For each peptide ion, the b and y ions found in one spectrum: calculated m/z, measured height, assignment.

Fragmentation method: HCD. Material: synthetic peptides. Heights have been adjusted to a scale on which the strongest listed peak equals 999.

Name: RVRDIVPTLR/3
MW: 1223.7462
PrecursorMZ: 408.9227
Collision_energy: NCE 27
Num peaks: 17
175.12 320 y1+
206.64 70 b3++
243.66 170 y4++
264.16 999 b4++
288.20 20 y2+
320.70 130 b5++
370.23 230 b6++
389.25 100 y3+
418.76 30 b7++
469.28 430 b8++
485.30 20 y8++
486.30 899 y4+
525.82 350 b9++
534.83 160 y9++
585.37 100 y5+
698.46 500 y6+
813.48 50 y7+

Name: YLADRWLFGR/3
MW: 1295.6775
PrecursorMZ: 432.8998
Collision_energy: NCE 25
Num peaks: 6
277.15 40 b2+
379.21 30 y3+
417.74 50 y6++
475.25 40 y7++
510.77 999 y8++
567.31 340 y9++

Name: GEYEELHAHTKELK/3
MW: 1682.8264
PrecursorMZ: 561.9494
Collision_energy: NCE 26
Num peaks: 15
147.11 30 y1+
187.07 170 b2+
260.20 70 y2+
350.13 40 b3+
413.74 10 y7++
482.27 50 y8++
538.81 70 y9++
603.34 180 y10++
618.38 10 y5+
667.86 340 y11++
712.83 40 b12++
749.39 999 y12++
755.44 10 y6+
826.48 20 y7+
963.54 10 y8+

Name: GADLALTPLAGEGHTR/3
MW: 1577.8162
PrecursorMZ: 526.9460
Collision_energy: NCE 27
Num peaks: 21
129.07 90 b2+
244.09 300 b3+
276.17 10 y2+
357.18 80 b4+
364.18 20 y7++
420.72 30 y8++
428.21 100 b5+
469.25 999 y9++
470.25 70 y4+
519.77 430 y10++
541.30 20 b6+
576.31 130 y11++
599.29 20 y5+
611.83 180 y12++
656.31 150 y6+
668.37 30 y13++
725.89 20 y14++
727.35 160 y7+
840.43 50 y8+
937.48 260 y9+
1038.53 40 y10+

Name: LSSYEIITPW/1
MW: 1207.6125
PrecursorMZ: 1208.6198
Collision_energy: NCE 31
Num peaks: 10
201.12 60 b2+
205.10 100 y1+
288.16 40 b3+
302.15 859 y2+
403.20 320 y3+
451.22 70 b4+
580.26 999 b5+
693.35 539 b6+
806.43 110 b7+
907.48 120 b8+

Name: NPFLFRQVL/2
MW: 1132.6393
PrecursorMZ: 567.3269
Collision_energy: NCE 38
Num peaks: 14
132.10 110 y1+
212.10 110 b2+
231.17 20 y2+
359.17 160 b3+
359.23 10 y3+
388.22 20 b6++
472.26 20 b4+
515.33 140 y4+
662.40 859 y5+
775.48 999 y6+
903.48 30 b7+
922.55 589 y7+
1002.55 30 b8+
1019.60 50 y8+